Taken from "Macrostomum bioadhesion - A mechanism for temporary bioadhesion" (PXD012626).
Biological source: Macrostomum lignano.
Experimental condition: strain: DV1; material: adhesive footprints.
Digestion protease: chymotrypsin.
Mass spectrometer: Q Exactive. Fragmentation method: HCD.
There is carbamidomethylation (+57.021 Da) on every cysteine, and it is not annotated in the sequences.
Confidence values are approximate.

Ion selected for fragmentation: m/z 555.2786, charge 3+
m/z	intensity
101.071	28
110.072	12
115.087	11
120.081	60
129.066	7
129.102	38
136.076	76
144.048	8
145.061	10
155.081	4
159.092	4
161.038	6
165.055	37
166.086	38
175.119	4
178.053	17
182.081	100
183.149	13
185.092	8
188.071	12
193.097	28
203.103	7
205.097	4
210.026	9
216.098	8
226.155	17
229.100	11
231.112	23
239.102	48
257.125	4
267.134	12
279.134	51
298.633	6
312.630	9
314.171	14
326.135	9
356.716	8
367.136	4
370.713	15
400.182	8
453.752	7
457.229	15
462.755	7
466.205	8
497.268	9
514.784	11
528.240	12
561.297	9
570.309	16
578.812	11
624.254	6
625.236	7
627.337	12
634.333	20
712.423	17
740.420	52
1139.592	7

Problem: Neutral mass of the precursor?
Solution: The expression (m/z − 1.00728) × 3 evaluates to 1662.814 Da.

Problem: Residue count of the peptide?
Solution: The peptide is 15 residues long.

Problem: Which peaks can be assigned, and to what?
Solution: 182.081 = y1, 136.076 = imm. Y, 740.420 = b6, 239.102 = y2, 101.071 = imm. Q, 634.333 = b11++, 712.423 = a6, 570.309 = b4, 457.229 = b3, 370.713 = b6++, 314.171 = b5++, 627.337 = b5, 528.240 = internal PSSQQ, 110.072 = imm. H, 145.061 = internal SG, 561.297 = b10-H2O++, 326.135 = y3, 497.268 = b9-H2O++, 185.092 = internal PS, 216.098 = internal SQ, 400.182 = internal PSSQ, 453.752 = b8-H2O++, 462.755 = b8++, 1139.592 = b10, 257.125 = internal QQ

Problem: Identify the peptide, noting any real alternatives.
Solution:
1) RYHLGLPSSQQASGY, probability 0.99

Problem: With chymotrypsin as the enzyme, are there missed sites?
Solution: Cleavage was missed after Y2 and L4, for a total of 2.

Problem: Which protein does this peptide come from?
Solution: VWFD domain-containing protein (BOX15_Mlig008746g5, A0A267G4B8), residues 1246 to 1260; number of other genes with the same peptide: 2.

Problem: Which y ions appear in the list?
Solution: y1, y2 and y3.

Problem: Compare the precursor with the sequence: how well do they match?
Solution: Using the theoretical m/z of 555.2777, one obtains an error of +1.5 ppm.